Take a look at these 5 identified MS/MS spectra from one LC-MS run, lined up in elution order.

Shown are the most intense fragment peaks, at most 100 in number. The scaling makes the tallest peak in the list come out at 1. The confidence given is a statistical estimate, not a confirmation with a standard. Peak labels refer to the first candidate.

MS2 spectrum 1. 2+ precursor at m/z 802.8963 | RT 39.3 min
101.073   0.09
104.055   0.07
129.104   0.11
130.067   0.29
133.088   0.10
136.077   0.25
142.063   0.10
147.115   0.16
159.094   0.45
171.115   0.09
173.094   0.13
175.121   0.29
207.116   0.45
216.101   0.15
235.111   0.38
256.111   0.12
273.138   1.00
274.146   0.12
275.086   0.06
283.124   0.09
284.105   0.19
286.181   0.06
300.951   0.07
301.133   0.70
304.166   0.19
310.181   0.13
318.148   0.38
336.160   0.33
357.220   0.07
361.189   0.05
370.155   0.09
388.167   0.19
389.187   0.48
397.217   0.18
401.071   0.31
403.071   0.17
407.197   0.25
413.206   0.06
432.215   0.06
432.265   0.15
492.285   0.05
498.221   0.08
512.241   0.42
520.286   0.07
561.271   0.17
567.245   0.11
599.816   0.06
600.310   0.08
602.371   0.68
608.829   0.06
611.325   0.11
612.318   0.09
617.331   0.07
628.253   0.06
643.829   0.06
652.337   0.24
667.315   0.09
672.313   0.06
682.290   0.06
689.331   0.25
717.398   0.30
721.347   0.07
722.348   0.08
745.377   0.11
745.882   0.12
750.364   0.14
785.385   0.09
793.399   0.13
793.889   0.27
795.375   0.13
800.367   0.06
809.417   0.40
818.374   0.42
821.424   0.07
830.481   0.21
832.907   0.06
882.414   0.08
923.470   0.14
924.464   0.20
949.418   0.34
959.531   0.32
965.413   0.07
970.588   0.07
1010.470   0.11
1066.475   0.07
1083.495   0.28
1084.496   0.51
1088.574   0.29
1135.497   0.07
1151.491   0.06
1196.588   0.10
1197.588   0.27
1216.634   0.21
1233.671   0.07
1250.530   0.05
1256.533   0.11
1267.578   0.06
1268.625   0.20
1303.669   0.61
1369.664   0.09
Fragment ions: y1 +R 175.12; y2 +E 304.17; y3 +K 432.27; y5 +GI 602.37; y6 +D 717.40; y7 +I 830.48; y8 +E 959.53; y9 +E 1088.57; y10 +Q 1216.63; y11 +S 1303.67; y11²⁺ 652.34; y12²⁺ +W 745.38; b2 +NW 301.13; b3 +S 388.17; y10-H2O²⁺ 599.82; y10-NH3²⁺ 600.31; y11-NH3²⁺ 643.83; b2-H2O 283.12; b2-NH3 284.11; b3-H2O 370.16; b4-H2O 498.22; a2 273.14; precursor-H2O²⁺ 793.40; precursor-NH3²⁺ 793.89; imm. Q 101.07; imm. W 159.09; y12²⁺ iso1 745.88
Peptide call: NWSQEEIDGIKER isolated at M+1
Chance of being right: 0.90
Formula: C68H106N20O25 | Protein's organism: Carnobacterium divergens

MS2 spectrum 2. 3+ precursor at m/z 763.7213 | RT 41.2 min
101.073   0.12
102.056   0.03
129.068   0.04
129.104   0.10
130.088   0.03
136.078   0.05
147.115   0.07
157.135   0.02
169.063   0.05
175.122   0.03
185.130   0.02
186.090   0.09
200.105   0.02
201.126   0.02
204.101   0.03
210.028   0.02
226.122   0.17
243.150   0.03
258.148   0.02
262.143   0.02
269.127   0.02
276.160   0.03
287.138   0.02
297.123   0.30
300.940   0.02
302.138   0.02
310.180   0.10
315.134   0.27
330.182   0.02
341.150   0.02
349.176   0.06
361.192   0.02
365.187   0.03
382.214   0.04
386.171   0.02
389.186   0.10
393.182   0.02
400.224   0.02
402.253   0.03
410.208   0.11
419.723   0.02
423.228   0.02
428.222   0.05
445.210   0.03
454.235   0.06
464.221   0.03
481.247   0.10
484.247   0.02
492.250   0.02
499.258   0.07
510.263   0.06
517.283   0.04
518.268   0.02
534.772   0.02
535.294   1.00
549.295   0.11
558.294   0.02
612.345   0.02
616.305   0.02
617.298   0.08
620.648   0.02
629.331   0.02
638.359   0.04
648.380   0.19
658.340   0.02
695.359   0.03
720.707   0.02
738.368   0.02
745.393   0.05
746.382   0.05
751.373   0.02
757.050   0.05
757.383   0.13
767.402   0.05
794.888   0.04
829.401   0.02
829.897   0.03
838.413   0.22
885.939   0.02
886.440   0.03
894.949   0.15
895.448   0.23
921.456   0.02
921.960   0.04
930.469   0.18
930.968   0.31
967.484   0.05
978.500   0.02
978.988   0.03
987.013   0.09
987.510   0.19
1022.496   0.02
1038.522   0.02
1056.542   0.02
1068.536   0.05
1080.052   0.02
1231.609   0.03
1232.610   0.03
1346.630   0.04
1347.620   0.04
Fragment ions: y1 +K 147.12; y2 +E 276.16; y3 +F 423.23; y4 +S 510.26; y5 +K 638.36; y6 +E 767.40; y7²⁺ +A 419.72; y8 +E 967.48; y8²⁺ 484.25; y9 +T 1068.54; y9²⁺ 534.77; y10 +Y 1231.61; y10²⁺ 616.31; y11 +D 1346.63; y13²⁺ +NK 794.89; y14²⁺ +S 838.41; y15²⁺ +I 894.95; y16²⁺ +A 930.47; y17²⁺ +L 987.01; y17³⁺ 658.34; b3 +EGQ 315.13; b4 +L 428.22; b5 +A 499.26; b6 +I 612.35; b10 1056.54; y1-H2O 129.10; y1-NH3 130.09; y2-H2O 258.15; y4-H2O 492.25; y14-H2O²⁺ 829.40; y14-NH3²⁺ 829.90; y15-H2O²⁺ 885.94; y15-NH3²⁺ 886.44; y16-H2O²⁺ 921.46; y16-NH3²⁺ 921.96; y17-NH3²⁺ 978.50; b2-H2O 169.06; b3-H2O 297.12; b4-H2O 410.21; b5-H2O 481.25; a1 102.06; a3 287.14; a4 400.22; precursor-H2O³⁺ 757.05; precursor-NH3³⁺ 757.38; int TEA 302.14; int SNK 330.18; int SNKD 445.21; imm. Q 101.07; imm. Y 136.08; y15²⁺ iso1 895.45; y16²⁺ iso1 930.97; y17²⁺ iso1 987.51; y10 iso1 1232.61
Peptide call: EGQLAISNKDYTEAEKSFEK isolated at M+2
Chance of being right: 0.99
Formula: C99H155N25O37

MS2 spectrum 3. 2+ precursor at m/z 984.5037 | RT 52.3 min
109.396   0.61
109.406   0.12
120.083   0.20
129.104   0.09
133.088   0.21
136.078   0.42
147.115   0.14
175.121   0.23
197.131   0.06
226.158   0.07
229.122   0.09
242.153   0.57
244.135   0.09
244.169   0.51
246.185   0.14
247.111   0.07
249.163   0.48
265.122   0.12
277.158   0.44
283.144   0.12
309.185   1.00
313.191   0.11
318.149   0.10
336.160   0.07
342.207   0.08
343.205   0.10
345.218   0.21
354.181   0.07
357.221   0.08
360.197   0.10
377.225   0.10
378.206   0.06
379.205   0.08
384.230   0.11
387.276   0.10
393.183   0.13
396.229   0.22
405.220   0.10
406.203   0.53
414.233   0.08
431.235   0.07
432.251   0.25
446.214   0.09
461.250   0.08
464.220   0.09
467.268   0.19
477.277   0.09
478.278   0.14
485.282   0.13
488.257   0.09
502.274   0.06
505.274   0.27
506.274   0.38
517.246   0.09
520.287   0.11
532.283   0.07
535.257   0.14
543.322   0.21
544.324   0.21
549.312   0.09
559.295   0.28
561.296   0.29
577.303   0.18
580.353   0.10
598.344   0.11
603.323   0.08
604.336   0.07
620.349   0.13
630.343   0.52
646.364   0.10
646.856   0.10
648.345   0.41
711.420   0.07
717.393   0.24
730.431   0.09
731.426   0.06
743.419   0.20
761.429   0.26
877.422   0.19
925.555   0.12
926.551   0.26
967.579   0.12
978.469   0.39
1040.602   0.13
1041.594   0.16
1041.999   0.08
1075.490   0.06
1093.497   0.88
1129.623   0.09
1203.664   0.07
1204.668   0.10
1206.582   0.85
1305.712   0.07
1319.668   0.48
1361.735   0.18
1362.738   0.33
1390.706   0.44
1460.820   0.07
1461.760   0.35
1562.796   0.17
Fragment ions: y1 +K 147.12; y2 +P 244.17; y3 +T 345.22; y4 +S 432.25; y5 +E 561.30; y7 +GV 717.39; y8 +C[Carbamidomethyl] 877.42; y9 +T 978.47; y10 +D 1093.50; y11 +L 1206.58; y12 +L 1319.67; y13 +A 1390.71; y15 +TA 1562.80; b3 +GAI 242.15; b4 +Y 405.22; b6 +TA 577.30; b7 +A 648.35; b8 +L 761.43; y1-H2O 129.10; y2-H2O 226.16; y10-H2O 1075.49; b5-H2O 488.26; b6-H2O 559.30; b8-H2O 743.42; a4 377.23; a6 549.31; a7 620.35; int TAA 244.14; int YTA-H2O 318.15; int YTA 336.16; int LLD 342.21; int TAAL 357.22; int IYT-H2O 360.20; int IYT 378.21; imm. Y 136.08
Peptide call: GAIYTAALLDTC[Carbamidomethyl]GVESTPK isolated at M+1
Chance of being right: 0.99
Formula: C85H139N21O30S

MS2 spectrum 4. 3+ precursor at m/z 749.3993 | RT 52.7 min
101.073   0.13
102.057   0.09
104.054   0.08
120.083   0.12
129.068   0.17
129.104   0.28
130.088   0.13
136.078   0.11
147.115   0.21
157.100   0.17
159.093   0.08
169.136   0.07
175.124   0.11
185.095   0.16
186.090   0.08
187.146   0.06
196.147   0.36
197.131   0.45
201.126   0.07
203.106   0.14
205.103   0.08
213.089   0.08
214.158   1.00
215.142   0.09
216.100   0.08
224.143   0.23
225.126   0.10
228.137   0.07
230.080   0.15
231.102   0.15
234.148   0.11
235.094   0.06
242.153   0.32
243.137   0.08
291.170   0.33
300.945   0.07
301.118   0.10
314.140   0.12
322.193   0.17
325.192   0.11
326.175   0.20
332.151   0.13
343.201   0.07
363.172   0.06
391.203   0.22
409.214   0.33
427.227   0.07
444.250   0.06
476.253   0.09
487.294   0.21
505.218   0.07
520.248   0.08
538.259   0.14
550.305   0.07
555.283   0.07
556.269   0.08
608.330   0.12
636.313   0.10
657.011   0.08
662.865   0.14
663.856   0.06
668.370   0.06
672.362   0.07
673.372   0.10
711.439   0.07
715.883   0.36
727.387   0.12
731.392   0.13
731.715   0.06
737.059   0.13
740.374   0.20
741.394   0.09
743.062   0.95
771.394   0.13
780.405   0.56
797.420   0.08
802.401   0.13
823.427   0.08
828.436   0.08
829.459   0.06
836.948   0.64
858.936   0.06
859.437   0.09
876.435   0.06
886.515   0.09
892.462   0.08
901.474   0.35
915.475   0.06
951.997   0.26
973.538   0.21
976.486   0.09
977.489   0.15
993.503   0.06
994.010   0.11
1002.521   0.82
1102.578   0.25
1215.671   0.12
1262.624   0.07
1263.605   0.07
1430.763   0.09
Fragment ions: y1 +K 147.12; y2 +S 234.15; y3 +G 291.17; y5 +PV 487.29; y6 +W 673.37; y8 +GR 886.52; y9 +S 973.54; y10 +E 1102.58; y11 +I 1215.67; y11²⁺ 608.33; y12²⁺ +Q 672.36; y13 +S 1430.76; y13²⁺ 715.88; y14²⁺ +E 780.41; y15²⁺ +I 836.95; y16²⁺ +E 901.47; y17²⁺ +T 952.00; y18²⁺ +T 1002.52; b2 +QI 242.15; b3 +T 343.20; b4 +T 444.25; y1-H2O 129.10; y1-NH3 130.09; y12-NH3²⁺ 663.86; y14-H2O²⁺ 771.39; y15-NH3²⁺ 828.44; y16-H2O²⁺ 892.46; y18-H2O²⁺ 993.50; y18-NH3²⁺ 994.01; b2-H2O 224.14; b2-NH3 225.13; b3-H2O 325.19; b3-NH3 326.18; b4-NH3 427.23; b5-H2O 555.28; b5-NH3 556.27; b6-H2O 668.37; b7-H2O 797.42; a1 101.07; a2 214.16; precursor-H2O³⁺ 743.06; int VG 157.10; int PV-CO 169.14; int TT-H2O 185.10; int IT-CO 187.15; int PV 197.13; int TT 203.11; int TE-H2O 213.09; int IT 215.14; int SQ 216.10; int TE 231.10; int EI 243.14; int TTE-H2O 314.14; int TTE 332.15; imm. E 102.06; imm. W 159.09
Peptide call: QITTEIESQIESGRWPVGSK isolated at M+1
Chance of being right: 0.99
Formula: C97H157N27O34

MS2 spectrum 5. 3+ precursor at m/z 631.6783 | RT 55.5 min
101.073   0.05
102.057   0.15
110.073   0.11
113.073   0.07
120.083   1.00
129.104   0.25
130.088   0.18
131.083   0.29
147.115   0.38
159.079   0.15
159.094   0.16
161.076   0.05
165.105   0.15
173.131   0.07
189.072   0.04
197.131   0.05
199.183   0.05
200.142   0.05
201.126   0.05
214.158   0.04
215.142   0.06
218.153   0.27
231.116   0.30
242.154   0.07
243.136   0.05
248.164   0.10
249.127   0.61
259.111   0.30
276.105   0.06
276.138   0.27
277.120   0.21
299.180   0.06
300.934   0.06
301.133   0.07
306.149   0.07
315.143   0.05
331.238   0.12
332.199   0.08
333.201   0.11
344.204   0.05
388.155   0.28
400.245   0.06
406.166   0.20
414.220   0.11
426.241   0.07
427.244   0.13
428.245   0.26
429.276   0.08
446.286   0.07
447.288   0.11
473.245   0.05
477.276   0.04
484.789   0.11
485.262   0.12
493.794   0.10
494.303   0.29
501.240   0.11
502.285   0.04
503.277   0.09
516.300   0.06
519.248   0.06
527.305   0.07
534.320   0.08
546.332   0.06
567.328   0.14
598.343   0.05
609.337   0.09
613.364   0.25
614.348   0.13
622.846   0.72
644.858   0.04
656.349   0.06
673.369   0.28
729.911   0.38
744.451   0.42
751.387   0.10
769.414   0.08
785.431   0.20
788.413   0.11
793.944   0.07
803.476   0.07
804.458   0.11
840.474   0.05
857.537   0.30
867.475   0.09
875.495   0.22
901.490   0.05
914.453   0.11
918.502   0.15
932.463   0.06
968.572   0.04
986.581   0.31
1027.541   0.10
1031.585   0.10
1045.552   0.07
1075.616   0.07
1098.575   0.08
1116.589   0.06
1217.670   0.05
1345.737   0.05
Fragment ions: y1 +K 147.12; y2 +T 248.16; y5 +GQL 546.33; y7 +KE 803.48; y8 +D 918.50; y9 +L 1031.59; y9²⁺ 516.30; y10 +W 1217.67; y10²⁺ 609.34; y11²⁺ +A 644.86; y12 +G 1345.74; y12²⁺ 673.37; y13²⁺ +L 729.91; y14²⁺ +Q 793.94; y15²⁺ +F 867.48; b2 +SA 159.08; b3 +F 306.15; y1-H2O 129.10; y1-NH3 130.09; y14-NH3²⁺ 785.43; a2 131.08; int LGA 242.15; imm. Q 101.07; imm. E 102.06; imm. F 120.08; imm. W 159.09
Peptide call: SAFQLGAWLDKEGQLTK isolated at M+1
Chance of being right: 0.99
Formula: C86H134N22O26 | Protein's organism: Carnobacterium divergens

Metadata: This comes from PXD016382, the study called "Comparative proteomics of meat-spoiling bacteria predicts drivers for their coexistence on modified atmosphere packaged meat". The digest was prepared with trypsin. Note that the data were acquired on Q Exactive HF-X with HCD fragmentation.